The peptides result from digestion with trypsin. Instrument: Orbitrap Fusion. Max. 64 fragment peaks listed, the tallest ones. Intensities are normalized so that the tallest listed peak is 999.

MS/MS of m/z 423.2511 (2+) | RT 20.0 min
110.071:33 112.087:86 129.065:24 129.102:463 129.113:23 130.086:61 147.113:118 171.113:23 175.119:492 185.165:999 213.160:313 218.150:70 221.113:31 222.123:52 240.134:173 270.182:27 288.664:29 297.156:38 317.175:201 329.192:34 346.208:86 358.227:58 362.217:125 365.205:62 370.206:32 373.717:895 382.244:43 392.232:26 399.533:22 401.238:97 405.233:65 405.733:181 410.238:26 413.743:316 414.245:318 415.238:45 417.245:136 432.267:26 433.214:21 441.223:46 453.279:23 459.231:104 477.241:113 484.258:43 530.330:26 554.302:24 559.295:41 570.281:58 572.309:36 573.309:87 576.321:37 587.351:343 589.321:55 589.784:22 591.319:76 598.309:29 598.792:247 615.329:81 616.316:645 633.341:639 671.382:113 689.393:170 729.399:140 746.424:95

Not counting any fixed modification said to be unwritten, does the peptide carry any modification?
No, none to report.

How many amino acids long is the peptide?
The peptide has 8 residues.

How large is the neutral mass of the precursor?
By the relation M = (m/z − 1.00728) × 2, M is 844.488 Da.

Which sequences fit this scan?
VLGGSTRR (98%)

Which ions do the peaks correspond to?
112.09 immonium R-NH3; 129.11 immonium R; 171.11 int(LG); 175.12 y1; 185.17 a2; 213.16 b2; 270.18 b3; 288.66 y5++; 317.18 y6++; 365.21 y7-NH3++; 373.72 y7++; 414.25 precursor-H2O++; 415.24 y3-NH3; 432.27 y3; 559.30 y5-NH3; 576.32 y5; 615.33 y6-H2O; 616.32 y6-NH3; 633.34 y6; 671.38 b7; 729.40 y7-NH3; 746.42 y7

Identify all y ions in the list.
y1, y3, y5, y6 and y7.

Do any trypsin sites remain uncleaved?
1 found, after R7.